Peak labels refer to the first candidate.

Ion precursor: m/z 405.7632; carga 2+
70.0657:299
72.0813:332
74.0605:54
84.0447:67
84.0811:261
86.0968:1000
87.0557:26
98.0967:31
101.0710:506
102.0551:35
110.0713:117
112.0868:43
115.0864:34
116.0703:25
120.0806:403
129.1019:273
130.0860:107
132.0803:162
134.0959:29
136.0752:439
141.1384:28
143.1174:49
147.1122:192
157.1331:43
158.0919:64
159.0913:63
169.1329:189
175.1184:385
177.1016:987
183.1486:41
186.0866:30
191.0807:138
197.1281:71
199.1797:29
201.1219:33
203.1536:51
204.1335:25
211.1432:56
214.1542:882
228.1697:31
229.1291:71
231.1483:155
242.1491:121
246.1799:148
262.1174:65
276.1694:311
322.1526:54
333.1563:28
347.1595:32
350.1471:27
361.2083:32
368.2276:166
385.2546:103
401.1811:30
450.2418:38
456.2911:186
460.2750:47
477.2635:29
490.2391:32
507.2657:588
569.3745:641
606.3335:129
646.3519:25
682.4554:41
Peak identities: 175.1184 y1 +R; 385.2546 y3 +PL; 456.2911 y4 +A; 569.3745 y5 +L; 682.4554 y6 +I; 242.1491 b2 +[Carbamidomethyl]-AI; 158.0919 y1-NH3; 368.2276 y3-NH3; 101.0710 a1; 214.1542 a2; 183.1486 internal-PL-CO; 211.1432 internal-PL; 70.0657 imm. P; 86.0968 imm. L/I; 112.0868 imm. R-NH3
Assignment: [Carbamidomethyl]-AILAPLR (confidence 0.85); anything else (confidence 0.15)
Elemental formula: C37H67N11O9 | Calculated mass: 809.5123 Da | Error: -0.6 ppm | Cleavages seen: 5 of 6 | Measured neutral mass: 809.512 Da | Stretches of unproven order: P5-L6

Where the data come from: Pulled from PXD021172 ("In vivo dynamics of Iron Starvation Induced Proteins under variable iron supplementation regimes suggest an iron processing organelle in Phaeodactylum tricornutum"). The sample was taken from Phaeodactylum tricornutum. Experimental condition: material: cells. Enzyme used for proteolysis: trypsin. Spectrometer: Q Exactive Plus.